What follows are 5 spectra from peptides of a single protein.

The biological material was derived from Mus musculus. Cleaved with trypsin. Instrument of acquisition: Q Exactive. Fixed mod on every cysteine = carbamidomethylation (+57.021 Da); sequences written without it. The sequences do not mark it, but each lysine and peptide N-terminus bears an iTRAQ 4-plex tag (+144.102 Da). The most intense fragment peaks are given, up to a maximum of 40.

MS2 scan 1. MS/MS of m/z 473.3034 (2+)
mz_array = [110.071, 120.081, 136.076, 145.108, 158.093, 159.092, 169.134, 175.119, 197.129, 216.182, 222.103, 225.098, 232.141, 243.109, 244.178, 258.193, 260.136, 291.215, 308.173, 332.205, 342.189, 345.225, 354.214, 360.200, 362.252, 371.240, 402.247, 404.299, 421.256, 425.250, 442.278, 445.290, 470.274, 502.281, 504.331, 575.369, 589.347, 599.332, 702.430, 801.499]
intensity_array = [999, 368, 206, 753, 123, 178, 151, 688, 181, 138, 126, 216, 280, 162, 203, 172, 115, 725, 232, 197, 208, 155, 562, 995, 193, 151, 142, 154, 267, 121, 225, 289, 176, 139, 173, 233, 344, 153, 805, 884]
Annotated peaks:
120.08 immonium F
145.11 tag ion
158.09 y1-NH3+
175.12 y1+
216.18 a1+
244.18 b1+
354.21 y3-NH3+
371.24 y3+
425.25 y4-NH3+
442.28 y4+
504.33 b3+
575.37 b4+
589.35 y5+
702.43 y6+
Best hit: VLFAPVR
Chance of being right: 99%

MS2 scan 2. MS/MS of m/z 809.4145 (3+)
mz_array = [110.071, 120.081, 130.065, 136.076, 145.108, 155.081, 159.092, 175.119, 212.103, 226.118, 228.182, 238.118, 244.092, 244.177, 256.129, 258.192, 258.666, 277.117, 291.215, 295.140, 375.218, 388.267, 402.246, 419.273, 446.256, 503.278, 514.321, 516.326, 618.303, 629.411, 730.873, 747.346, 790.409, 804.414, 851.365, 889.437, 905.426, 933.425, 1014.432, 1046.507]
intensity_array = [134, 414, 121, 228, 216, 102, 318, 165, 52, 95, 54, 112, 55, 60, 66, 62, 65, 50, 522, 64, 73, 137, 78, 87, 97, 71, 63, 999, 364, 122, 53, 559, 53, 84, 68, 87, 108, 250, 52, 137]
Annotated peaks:
120.08 immonium F
136.08 immonium Y
145.11 tag ion
155.08 GP internal
159.09 immonium W
212.10 GPG internal
226.12 PQ internal
238.12 PGT-H2O internal
244.09 AGD internal
244.18 b1+
256.13 PGT internal
258.67 y3++
277.12 FE internal
291.22 y1+
375.22 b2+
402.25 y2-NH3+
419.27 y2+
446.26 b3+
503.28 b4+
516.33 y3+
618.30 b5+
629.41 y4+
747.35 b6+
905.43 a7+
933.43 b7+
1046.51 b8+
Best hit: VMAGDEWLFEGPGTYIPQK
Chance of being right: 99%

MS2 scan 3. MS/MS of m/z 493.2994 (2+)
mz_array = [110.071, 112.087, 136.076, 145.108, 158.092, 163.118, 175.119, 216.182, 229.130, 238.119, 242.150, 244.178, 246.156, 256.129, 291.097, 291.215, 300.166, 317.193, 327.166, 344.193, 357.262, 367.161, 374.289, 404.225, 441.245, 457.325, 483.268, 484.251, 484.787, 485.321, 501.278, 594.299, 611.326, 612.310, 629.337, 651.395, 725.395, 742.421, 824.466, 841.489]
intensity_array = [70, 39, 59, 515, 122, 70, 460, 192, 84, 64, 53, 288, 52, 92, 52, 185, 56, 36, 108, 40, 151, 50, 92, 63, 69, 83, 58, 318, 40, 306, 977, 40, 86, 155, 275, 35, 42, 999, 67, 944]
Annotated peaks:
112.09 immonium R-NH3
145.11 tag ion
158.09 y1-NH3+
175.12 y1+
216.18 a1+
229.13 y2-NH3+
238.12 PSA-H2O internal
242.15 LQ internal
244.18 b1+
246.16 y2+
256.13 PSA internal
300.17 y3-NH3+
317.19 y3+
327.17 PSAA internal
357.26 b2+
404.23 y4+
457.33 a3+
483.27 y5-H2O+
484.25 y5-NH3+
484.79 prec-NH3++
485.32 b3+
501.28 y5+
611.33 y6-H2O+
612.31 y6-NH3+
629.34 y6+
651.40 b5-H2O+
725.40 y7-NH3+
742.42 y7+
Best hit: VLQPSAAR
Chance of being right: 99%

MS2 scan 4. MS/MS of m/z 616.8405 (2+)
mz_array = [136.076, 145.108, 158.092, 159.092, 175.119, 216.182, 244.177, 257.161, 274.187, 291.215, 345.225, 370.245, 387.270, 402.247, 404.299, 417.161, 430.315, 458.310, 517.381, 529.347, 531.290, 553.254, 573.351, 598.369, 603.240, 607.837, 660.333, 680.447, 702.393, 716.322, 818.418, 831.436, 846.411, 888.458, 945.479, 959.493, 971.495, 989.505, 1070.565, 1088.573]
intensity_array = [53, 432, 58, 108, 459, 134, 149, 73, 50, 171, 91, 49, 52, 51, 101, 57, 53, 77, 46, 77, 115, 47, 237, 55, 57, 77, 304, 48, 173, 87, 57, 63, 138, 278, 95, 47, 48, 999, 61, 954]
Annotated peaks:
145.11 tag ion
158.09 y1-NH3+
159.09 immonium W
175.12 y1+
216.18 a1+
244.18 b1+
257.16 y2-NH3+
274.19 y2+
345.23 b2+
370.25 y3-NH3+
387.27 y3+
402.25 b3+
417.16 TGEE internal
531.29 b4+
573.35 y4+
607.84 prec-H2O++
660.33 b5+
702.39 y5+
818.42 a6+
831.44 y6+
846.41 b6+
888.46 y7+
959.49 b7+
971.50 y8-H2O+
989.51 y8+
Best hit: VTGEEWLVR
Chance of being right: 99%

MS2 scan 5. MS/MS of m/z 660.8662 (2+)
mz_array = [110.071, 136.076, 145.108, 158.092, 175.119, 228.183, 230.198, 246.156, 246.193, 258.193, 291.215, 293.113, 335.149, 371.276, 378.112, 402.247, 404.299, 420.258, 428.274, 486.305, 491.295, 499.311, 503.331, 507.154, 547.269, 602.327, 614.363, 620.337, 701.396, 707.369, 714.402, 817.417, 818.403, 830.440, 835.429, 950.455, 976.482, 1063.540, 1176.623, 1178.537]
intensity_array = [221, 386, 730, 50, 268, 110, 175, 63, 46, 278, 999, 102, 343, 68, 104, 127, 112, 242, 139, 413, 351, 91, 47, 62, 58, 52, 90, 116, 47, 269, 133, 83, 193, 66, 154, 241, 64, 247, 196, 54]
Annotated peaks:
145.11 tag ion
230.20 a1+
258.19 b1+
291.22 y1+
371.28 b2+
402.25 y2-H2O+
420.26 y2+
486.31 b3+
491.30 y3+
602.33 y4-H2O+
614.36 b4+
620.34 y4+
701.40 b5+
707.37 y5+
817.42 y6-H2O+
818.40 y6-NH3+
830.44 b6+
835.43 y6+
950.46 y7+
1063.54 y8+
Best hit: ILDQSEAEK
Chance of being right: 99%

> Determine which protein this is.
Major vault protein (Mvp, Q9EQK5).

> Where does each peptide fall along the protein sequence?
VLFAPVR (43-49), VMAGDEWLFEGPGTYIPQK (137-155), VTGEEWLVR (191-199), VLQPSAAR (445-452), ILDQSEAEK (693-701).

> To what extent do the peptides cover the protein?
52 of its 861 residues (6%).